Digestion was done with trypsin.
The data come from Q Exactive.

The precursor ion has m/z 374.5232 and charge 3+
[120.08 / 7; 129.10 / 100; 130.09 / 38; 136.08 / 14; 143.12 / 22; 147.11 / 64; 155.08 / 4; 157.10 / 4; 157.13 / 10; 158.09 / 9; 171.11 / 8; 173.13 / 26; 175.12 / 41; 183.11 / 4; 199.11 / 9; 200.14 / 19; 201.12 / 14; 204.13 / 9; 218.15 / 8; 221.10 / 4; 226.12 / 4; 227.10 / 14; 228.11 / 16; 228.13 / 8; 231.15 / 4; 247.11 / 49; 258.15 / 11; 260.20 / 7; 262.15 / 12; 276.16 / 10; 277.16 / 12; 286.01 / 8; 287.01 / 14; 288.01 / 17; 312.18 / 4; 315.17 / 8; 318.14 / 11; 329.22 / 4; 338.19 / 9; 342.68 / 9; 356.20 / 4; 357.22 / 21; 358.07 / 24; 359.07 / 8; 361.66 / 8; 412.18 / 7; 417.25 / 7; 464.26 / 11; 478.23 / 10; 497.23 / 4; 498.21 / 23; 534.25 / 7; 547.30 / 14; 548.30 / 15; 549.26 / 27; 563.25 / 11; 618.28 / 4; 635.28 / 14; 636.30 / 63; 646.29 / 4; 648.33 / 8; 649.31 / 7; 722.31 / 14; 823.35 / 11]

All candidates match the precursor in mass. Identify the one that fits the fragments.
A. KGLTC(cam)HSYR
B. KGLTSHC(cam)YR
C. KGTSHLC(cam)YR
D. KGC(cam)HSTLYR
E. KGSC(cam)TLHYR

B

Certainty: 99%
Fragment assignments: immonium Y = 136.08 | y1-17 = 158.09 | y1 = 175.12 | y4(2+) = 318.14 | y2 = 338.19 | y5(2+) = 361.66 | y6(2+) = 412.18 | y8(2+) = 497.23 | y3 = 498.21 | y4 = 635.28 | y5 = 722.31 | y6 = 823.35